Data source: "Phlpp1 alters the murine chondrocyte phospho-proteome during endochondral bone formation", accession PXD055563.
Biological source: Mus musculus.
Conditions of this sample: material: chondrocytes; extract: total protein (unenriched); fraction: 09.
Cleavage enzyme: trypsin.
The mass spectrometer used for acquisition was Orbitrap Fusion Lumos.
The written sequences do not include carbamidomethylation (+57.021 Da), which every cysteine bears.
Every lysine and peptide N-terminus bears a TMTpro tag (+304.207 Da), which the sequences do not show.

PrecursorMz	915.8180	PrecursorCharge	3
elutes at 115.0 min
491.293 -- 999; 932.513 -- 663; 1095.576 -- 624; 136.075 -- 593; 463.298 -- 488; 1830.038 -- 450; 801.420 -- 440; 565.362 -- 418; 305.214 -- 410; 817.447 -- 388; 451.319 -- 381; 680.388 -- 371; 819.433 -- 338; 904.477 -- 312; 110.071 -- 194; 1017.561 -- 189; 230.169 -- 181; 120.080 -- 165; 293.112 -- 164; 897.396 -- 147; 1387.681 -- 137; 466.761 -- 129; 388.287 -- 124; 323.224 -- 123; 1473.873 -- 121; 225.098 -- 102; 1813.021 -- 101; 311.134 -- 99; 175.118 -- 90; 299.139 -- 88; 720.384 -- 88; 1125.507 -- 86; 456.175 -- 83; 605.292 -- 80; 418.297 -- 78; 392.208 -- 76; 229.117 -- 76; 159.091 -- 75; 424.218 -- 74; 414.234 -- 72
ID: WPGSSLYYEVEILSHDNK (near certain, 99%)
Mods: only the fixed ones
Molecular formula: C114[13C]14H191N25[15N]4O37
Calculated mass: 2744.4307 Da
Precursor error: +0.5 ppm
Protein: Delta(14)-sterol reductase LBR (Lbr, Q3U9G9)
Protein's organism: Mus musculus
Neutral mass: 2744.432 Da
Explained peaks:
491.293 -- 999 [b1]; 932.513 -- 663 [b6]; 1095.576 -- 624 [b7]; 136.075 -- 593 [Imm-Y]; 463.298 -- 488 [a1]; 1830.038 -- 450 [none]; 801.420 -- 440 [b5-H2O]; 565.362 -- 418 [y2]; 305.214 -- 410 [intact tag]; 817.447 -- 388 [y4]; 451.319 -- 381 [y1]; 680.388 -- 371 [y3]; 819.433 -- 338 [b5]; 904.477 -- 312 [y5]; 110.071 -- 194 [Imm-H]; 1017.561 -- 189 [y6]; 230.169 -- 181 [none]; 120.080 -- 165 [none]; 293.112 -- 164 [internal YE]; 897.396 -- 147 [none]; 1387.681 -- 137 [b9]; 466.761 -- 129 [none]; 388.287 -- 124 [none]; 323.224 -- 123 [none]; 1473.873 -- 121 [none]; 225.098 -- 102 [internal SH]; 1813.021 -- 101 [none]; 311.134 -- 99 [none]; 175.118 -- 90 [none]; 299.139 -- 88 [none]; 720.384 -- 88 [none]; 1125.507 -- 86 [none]; 456.175 -- 83 [internal YYE]; 605.292 -- 80 [internal PGSSLY]; 418.297 -- 78 [none]; 392.208 -- 76 [none]; 229.117 -- 76 [internal EV]; 159.091 -- 75 [Imm-W]; 424.218 -- 74 [none]; 414.234 -- 72 [none]